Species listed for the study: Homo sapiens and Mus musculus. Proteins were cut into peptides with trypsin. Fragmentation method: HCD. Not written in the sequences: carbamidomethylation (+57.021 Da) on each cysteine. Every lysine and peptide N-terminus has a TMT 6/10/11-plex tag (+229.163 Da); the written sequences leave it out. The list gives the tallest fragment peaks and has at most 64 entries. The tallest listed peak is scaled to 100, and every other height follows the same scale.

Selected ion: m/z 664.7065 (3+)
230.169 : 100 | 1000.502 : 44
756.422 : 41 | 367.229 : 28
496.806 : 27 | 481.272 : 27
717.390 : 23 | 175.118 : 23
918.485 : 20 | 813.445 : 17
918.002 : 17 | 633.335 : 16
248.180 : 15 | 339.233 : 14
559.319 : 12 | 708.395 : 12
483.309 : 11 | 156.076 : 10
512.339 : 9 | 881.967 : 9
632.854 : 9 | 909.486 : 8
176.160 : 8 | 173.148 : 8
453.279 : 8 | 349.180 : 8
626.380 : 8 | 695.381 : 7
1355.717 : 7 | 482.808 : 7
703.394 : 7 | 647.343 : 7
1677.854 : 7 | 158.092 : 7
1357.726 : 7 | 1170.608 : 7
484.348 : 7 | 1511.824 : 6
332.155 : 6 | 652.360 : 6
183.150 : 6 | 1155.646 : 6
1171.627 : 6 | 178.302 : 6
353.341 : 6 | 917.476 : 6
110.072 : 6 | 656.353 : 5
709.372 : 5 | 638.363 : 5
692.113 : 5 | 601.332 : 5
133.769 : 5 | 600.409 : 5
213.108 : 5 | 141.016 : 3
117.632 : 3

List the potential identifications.
HNPGKPGEGTPISSR (prob. 0.99)

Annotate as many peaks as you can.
{"110.072": "imm. H", "158.092": "y1-NH3", "175.118": "y1", "230.169": "tag ion", "332.155": "y3-NH3", "339.233": "a1", "349.180": "y3", "367.229": "b1", "453.279": "a2", "481.272": "b2", "496.806": "b5++", "512.339": "int PGK", "559.319": "y5", "626.380": "int NPGK", "638.363": "b8++", "708.395": "b10-H2O++", "717.390": "y7", "756.422": "y13++", "813.445": "y14++", "909.486": "b14++", "1000.502": "y10", "1511.824": "y13"}

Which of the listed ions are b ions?
b1, b2, b5, b8 and b14.

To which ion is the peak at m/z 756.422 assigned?
The peak at m/z 756.422 is the ion y13++, which here means the last 13 residues (PGKPGEGTPISSR), charge 2+.

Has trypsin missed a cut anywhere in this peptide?
There are none.

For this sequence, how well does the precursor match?
The mass error is +1.1 ppm, as the calculated m/z is 664.7057.